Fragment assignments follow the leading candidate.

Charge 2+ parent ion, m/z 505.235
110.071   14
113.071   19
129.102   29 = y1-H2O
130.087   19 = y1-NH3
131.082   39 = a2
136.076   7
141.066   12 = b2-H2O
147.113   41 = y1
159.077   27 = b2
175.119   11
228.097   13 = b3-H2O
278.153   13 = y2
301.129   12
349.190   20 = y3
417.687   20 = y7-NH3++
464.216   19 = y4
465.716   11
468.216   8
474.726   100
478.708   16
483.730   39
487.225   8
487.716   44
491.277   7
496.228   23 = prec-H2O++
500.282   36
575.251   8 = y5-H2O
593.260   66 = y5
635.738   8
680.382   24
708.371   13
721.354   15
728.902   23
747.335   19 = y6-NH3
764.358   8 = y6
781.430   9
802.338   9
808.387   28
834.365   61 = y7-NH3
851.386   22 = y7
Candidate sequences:
* GTSK[Carbamyl]EDAMK, 90%
Mods: carbamylation on K4; Elemental formula: C39H68N12O17S; Calculated mass: 1008.4546 Da; Matched intensity: 50%; Precursor neutral mass: 1008.455 Da; Order not shown by the fragments: G1-T2

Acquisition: Sample from Homo sapiens. Recorded for this sample: material: colon biopsy tissue; clinical group: severe ulcerative colitis; treatment: none (no infliximab history). Digestion of the proteins employed trypsin. Spectra were acquired by HCD fragmentation; the instrument was Orbitrap Exploris 480.